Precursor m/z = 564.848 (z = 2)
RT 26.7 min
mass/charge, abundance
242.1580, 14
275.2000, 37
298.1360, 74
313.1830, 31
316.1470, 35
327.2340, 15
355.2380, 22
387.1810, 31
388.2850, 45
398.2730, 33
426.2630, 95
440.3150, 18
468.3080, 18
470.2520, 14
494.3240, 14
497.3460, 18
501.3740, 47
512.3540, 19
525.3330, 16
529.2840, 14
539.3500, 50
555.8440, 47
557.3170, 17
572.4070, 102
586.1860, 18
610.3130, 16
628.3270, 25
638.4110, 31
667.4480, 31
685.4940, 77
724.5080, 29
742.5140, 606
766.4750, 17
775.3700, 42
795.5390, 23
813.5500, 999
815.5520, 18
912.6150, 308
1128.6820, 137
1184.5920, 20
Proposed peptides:
1. DTVAGLALIKK	near certain, 99%
Modified residues: none
Monoisotopic mass: 1127.6914 Da
Bonds covered: 8 of 10
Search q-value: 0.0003
Taxon: Homo sapiens
Neutral mass: 1127.681 Da
Marked peaks: 813.55 -> y8; 742.51 -> y7; 912.62 -> y9; 1128.68 -> p; 572.41 -> y5; 685.49 -> y6; 298.14 -> b3-H2O; 555.84 -> p-H2O(2+); 501.37 -> y4; 388.29 -> y3; 275.20 -> y2; 316.15 -> b3; 387.18 -> b4; 313.18 -> internal AGLA; 628.33 -> b7; 610.31 -> b7-H2O

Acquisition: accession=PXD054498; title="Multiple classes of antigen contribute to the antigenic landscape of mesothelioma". Organism(s): Homo sapiens. Recorded for this sample: material: pleural effusion cells; clinical group: epithelioid malignant pleural mesothelioma; extract: HLA class I peptides (W6/32 immunoprecipitation). These are peptides measured without any protease digest. Instrument: Bruker Daltonics timsTOF series.